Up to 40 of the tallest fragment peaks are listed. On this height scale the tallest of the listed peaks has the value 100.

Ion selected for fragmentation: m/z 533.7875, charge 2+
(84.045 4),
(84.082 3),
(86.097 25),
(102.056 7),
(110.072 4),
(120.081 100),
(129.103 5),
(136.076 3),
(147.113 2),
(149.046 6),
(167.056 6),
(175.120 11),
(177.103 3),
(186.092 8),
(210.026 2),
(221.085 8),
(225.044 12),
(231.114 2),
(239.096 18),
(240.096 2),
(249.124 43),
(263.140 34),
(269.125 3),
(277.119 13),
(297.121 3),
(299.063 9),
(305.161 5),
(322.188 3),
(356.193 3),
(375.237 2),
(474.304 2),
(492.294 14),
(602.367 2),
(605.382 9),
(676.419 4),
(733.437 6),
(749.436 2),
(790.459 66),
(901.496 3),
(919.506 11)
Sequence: FEGGALGIFR
Confidence: confident, 99%
PTMs: none; Chemical formula: C50H75N13O13; Theoretical neutral mass: 1065.5607 Da; Mass error: -0.3 ppm; Explained intensity: 69%; Cleavages seen: 8 of 9; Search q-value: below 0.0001; Protein match: Phosphatidylserine decarboxylase proenzyme 2 (PSD2, A0A4U9EJV6); Residues: 925-934; Protein's organism: Gibberella zeae; Precursor neutral mass: 1065.560 Da; Order not fixed by the main ion series: G7-I8
Peak labels:
m/z 84.045: E-H2O immonium
m/z 86.097: L/I immonium
m/z 102.056: E immonium
m/z 120.081: F immonium
m/z 175.120: y1
m/z 249.124: a2
m/z 277.119: b2
m/z 305.161: y2-NH3
m/z 322.188: y2
m/z 492.294: y4
m/z 605.382: y5
m/z 676.419: y6
m/z 733.437: y7
m/z 790.459: y8
m/z 901.496: y9-H2O
m/z 919.506: y9

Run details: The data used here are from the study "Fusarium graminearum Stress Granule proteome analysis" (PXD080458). This one is from Fusarium graminearum. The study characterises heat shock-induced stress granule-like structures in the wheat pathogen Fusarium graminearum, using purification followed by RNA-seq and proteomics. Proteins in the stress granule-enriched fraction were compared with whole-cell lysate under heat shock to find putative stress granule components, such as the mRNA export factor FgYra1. The sample: extract: stress granule-enriched fraction. enzyme=trypsin. Mass spectrometer: Q Exactive.